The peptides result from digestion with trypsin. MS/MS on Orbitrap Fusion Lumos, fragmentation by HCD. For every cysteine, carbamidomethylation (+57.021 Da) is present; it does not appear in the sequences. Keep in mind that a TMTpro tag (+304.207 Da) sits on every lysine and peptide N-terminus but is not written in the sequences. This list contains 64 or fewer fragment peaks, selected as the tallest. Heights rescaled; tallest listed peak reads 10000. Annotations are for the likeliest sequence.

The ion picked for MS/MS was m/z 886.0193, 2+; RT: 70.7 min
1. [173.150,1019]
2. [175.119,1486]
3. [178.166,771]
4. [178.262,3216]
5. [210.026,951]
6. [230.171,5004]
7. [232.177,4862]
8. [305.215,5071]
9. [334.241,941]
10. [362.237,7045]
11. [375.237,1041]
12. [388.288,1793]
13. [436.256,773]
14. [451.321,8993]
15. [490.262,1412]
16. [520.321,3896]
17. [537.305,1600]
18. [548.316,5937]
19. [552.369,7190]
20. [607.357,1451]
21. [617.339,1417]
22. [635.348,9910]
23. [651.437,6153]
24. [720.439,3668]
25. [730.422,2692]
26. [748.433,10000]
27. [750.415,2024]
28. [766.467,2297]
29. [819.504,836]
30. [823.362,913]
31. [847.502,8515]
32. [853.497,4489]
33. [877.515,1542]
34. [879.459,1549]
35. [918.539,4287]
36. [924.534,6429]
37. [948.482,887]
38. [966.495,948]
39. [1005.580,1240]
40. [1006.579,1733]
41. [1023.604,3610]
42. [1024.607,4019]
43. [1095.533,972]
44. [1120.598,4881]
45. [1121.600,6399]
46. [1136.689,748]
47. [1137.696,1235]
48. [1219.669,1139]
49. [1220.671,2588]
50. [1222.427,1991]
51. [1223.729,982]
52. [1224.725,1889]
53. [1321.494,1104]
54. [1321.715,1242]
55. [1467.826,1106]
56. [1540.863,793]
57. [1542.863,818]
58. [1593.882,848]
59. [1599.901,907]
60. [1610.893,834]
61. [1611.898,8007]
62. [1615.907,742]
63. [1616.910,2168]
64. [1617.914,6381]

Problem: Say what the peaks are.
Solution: 748.433 = b4, 635.348 = b3, 451.321 = y1, 847.502 = b5, 552.369 = y2, 362.237 = b1, 924.534 = y6, 1121.600 = b8 M+1, 651.437 = y3, 548.316 = b2, 305.215 = whole tag, 1120.598 = b8, 853.497 = y5, 918.539 = b6, 1024.607 = y7 M+1, 520.321 = a2, 720.439 = a4, 1023.604 = y7, 730.422 = b4-H2O, 766.467 = y4, 1006.579 = y7-NH3, 607.357 = a3, 617.339 = b3-H2O, 1005.580 = b7, 1219.669 = b9, 1223.729 = y9, 334.241 = a1, 819.504 = a5, 1136.689 = y8

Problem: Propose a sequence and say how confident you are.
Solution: GWSIVASDVTK, 99%

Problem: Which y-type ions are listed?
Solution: y1, y2, y3, y4, y5, y6, y7, y8 and y9.

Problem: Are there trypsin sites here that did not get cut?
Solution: No.